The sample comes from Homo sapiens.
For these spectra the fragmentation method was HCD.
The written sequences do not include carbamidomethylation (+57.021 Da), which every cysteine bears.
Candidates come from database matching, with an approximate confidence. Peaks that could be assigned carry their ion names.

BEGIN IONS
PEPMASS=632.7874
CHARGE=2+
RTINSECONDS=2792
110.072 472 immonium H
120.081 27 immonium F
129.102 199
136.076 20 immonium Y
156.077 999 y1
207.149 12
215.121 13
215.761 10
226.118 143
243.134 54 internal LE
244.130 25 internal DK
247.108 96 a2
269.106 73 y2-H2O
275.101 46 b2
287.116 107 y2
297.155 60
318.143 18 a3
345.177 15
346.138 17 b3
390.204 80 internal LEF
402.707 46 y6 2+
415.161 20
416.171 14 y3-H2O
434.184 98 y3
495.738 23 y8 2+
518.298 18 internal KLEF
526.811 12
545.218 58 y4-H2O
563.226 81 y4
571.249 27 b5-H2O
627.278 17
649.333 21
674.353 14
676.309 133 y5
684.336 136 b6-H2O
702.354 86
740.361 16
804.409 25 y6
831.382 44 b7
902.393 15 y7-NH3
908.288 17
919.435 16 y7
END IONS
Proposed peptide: [Gln->pyro-Glu]-QYADKLEFMH
Estimated probability: 99%
PTMs: cyclisation to pyroglutamate on the N-terminus
Theoretical neutral mass: 1263.5594 Da
Error: +0.7 ppm
Bonds covered: 8 of 9
Source protein: Caspase-3 (CASP3, P42574)
Taxon: Homo sapiens
Observed mass: 1263.560 Da
Order not fixed by the main ion series: Q1-Y2